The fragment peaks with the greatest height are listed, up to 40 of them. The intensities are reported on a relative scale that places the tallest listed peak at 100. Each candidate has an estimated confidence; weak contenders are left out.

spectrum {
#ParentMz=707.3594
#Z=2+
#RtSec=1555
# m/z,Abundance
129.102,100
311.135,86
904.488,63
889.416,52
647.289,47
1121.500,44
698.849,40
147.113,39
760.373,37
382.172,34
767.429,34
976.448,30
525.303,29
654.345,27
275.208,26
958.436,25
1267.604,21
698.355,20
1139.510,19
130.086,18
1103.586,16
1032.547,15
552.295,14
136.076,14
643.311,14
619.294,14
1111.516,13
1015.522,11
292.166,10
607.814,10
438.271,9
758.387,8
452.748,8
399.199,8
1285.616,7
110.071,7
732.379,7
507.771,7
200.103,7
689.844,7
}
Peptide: [Gln->pyro-Glu]-QAQAQHLESYKK
Confidence: 0.99
Mods: cyclisation to pyroglutamate on the N-terminus
Calculated monoisotopic mass: 1412.7048 Da
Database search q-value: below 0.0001
Taxon: Mus musculus
Assigned peaks: 110.071 [imm. H], 129.102 [y1-H2O], 130.086 [y1-NH3], 136.076 [imm. Y], 147.113 [y1], 200.103 [AQ internal], 275.208 [y2], 292.166 [YK internal], 311.135 [b3], 382.172 [b4], 399.199 [AQAQ internal], 438.271 [y3], 452.748 [y7++], 507.771 [y8-H2O++], 525.303 [y4], 552.295 [y9++], 607.814 [y10-NH3++], 619.294 [a6], 647.289 [b6], 654.345 [y5], 698.355 [prec-H2O++], 698.849 [prec-NH3++], 732.379 [a7], 760.373 [b7], 767.429 [y6], 889.416 [b8], 904.488 [y7], 958.436 [b9-H2O], 976.448 [b9], 1015.522 [y8-NH3], 1032.547 [y8], 1103.586 [y9], 1111.516 [a10], 1121.500 [b10-H2O], 1139.510 [b10], 1267.604 [b11]

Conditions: Source organism: Mus musculus. The study asks how SNAPIN promotes pancreatic beta cell growth. Flag-tagged SNAPIN or an empty vector was expressed in mouse Min6 beta cells and immunoprecipitated with Flag beads in triplicate, and the bound proteins were identified by LC-MS/MS to find SNAPIN-interacting proteins. Recorded for this sample: strain: Min6; material: pancreatic beta cell line cells; treatment: anti-Flag pull-down; extract: Flag immunoprecipitation eluate. The digestion used trypsin. The instrument was Orbitrap Fusion Lumos, and the fragmentation method was HCD.